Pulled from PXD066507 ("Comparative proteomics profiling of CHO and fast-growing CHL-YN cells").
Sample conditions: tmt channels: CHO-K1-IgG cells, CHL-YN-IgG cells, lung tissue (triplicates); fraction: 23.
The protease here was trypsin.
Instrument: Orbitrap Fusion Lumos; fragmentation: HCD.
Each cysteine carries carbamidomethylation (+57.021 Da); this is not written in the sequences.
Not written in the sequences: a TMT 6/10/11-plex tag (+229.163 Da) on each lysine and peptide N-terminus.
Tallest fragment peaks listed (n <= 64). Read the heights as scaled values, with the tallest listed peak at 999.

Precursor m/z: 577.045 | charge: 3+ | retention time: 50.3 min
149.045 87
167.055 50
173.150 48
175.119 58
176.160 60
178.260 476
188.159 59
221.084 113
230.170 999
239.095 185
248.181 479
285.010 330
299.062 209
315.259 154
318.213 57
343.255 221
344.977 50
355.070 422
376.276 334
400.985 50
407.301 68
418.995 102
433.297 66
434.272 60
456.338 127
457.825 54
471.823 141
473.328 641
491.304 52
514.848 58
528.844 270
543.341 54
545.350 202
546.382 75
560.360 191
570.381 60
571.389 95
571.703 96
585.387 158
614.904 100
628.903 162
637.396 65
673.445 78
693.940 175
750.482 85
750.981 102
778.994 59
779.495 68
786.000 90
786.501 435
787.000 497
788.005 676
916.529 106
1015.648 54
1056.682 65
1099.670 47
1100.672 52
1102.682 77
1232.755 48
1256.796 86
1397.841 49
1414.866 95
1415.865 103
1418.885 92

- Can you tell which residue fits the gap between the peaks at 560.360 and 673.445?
  The distance between the peaks is 113.085, which fits the residue mass of leucine or isoleucine (L/I), 113.084.

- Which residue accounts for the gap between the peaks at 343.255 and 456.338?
  With a residue mass of 113.084, leucine or isoleucine (L/I) matches the gap of 113.083.

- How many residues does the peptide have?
  The peptide has 9 residues.

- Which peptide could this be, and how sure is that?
  IIKENLSPK, 0.99

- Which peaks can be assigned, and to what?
  230.170 [whole tag], 315.259 [a1+], 343.255 [b1+], 376.276 [y1+], 407.301 [b3++], 456.338 [b2+], 471.823 [b4++], 473.328 [y2+], 528.844 [b5++], 560.360 [y3+], 585.387 [b6++], 628.903 [b7++], 637.396 [y7++], 673.445 [y4+], 693.940 [y8++], 916.529 [y6+], 1056.682 [b5+], 1256.796 [b7+]

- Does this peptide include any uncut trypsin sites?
  After K3; 1 in total.

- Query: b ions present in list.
  b1, b2, b3, b4, b5, b6 and b7.

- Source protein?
  Extended synaptotagmin-2 (Esyt2, A0A9J7G002), residues 355 to 363 (other genes whose proteins hold it: 2).

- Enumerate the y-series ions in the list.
  y1, y2, y3, y4, y6, y7 and y8.